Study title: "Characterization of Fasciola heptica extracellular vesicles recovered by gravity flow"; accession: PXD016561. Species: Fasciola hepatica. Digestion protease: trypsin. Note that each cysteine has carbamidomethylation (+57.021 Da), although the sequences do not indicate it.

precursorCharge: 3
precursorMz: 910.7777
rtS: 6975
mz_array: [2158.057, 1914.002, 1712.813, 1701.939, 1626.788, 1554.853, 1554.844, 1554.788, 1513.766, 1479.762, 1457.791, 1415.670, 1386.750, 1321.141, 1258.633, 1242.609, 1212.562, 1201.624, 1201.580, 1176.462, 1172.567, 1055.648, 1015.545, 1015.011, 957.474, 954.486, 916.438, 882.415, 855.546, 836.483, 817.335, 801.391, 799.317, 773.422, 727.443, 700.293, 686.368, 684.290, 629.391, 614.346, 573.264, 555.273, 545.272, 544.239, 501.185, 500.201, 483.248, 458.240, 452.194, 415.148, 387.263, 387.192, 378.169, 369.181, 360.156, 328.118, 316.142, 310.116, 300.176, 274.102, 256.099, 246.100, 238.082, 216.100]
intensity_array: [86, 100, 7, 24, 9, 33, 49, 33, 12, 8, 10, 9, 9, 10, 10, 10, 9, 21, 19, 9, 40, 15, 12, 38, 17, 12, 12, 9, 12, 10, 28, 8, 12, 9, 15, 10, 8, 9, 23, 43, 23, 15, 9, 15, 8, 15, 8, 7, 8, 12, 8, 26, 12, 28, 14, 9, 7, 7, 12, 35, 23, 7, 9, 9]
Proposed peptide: DGTLWEDPDFPASEDSIKIPELAGK [0.99]
PTMs: none; Molecular formula: C122H184N28O43; Calculated mass: 2729.3072 Da; Protein match: Calpain-B (D915_000674, A0A4E0RJT9); Residues: 95-119; Organism: Fasciola hepatica; Order not shown by the fragments: D1-T3, P8-D9, S13-D15, S16-I17, P20-K25
Peak assignments:
614.346: y6
727.443: y7
855.546: y8
1055.648: y10
1386.750: y13
1457.791: y14
1554.844: y15
1701.939: y16
1914.002: y18
1015.011: y19++
2158.057: y20
1172.567: y21++
274.102: b3
387.192: b4
573.264: b5
817.335: b7
1176.462: b10
369.181: b4-H2O
684.290: b6-H2O
799.317: b7-H2O
545.272: a5
360.156: internal PDF
458.240: internal GTLW
500.201: internal PASED
544.239: internal LWED